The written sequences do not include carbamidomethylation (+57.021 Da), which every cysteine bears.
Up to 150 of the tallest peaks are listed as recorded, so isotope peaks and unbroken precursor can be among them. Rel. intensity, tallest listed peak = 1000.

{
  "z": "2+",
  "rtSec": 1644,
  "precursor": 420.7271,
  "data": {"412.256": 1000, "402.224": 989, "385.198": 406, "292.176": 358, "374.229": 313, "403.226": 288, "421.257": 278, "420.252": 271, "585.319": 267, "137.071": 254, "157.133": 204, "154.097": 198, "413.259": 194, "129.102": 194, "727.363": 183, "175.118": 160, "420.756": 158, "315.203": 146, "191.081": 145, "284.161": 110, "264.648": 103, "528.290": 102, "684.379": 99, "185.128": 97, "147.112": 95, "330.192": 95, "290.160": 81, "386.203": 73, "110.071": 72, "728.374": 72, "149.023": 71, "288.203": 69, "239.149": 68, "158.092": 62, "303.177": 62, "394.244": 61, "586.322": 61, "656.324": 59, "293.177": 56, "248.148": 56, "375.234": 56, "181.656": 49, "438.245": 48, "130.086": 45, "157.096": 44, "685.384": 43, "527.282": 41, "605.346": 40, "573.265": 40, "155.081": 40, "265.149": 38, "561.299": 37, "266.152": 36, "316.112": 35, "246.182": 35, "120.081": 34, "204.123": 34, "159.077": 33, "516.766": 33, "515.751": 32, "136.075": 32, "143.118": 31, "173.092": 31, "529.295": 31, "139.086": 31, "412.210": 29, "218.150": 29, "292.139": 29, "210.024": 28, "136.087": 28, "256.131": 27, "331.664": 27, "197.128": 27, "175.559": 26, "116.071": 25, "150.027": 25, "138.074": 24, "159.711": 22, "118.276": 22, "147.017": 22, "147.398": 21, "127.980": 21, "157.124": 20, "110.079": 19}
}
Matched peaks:
- 147.112: y1
- 218.150: y2
- 315.203: y3
- 412.256: y4
- 527.282: y5
- 656.324: y6
- 727.363: y7
- 185.128: b2
- 129.102: y1-H2O
- 130.086: y1-NH3
- 394.244: y4-H2O
- 157.133: a2
- 412.210: p-NH3^2
- 266.152: int PPA
- 316.112: int AED
- 413.259: y4 iso1
Interpretation: LAEDPPAK
Estimated confidence: 99%
Next best: -
Modifications: none; Molecular formula: C37H61N9O13; Monoisotopic mass: 839.4389 Da; Share of listed intensity explained: 27%; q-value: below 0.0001; Protein match: Malonyl CoA-acyl carrier protein transacylase (fabD, P9WNG5); Residues: 174-181; Organism: Mycobacterium tuberculosis; Order not fixed by the main ion series: none

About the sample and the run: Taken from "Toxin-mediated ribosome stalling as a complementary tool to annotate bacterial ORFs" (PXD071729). Species: Mycobacterium tuberculosis H37Rv. The protein sample was treated with trypsin for digestion. Source instrument: Orbitrap Eclipse.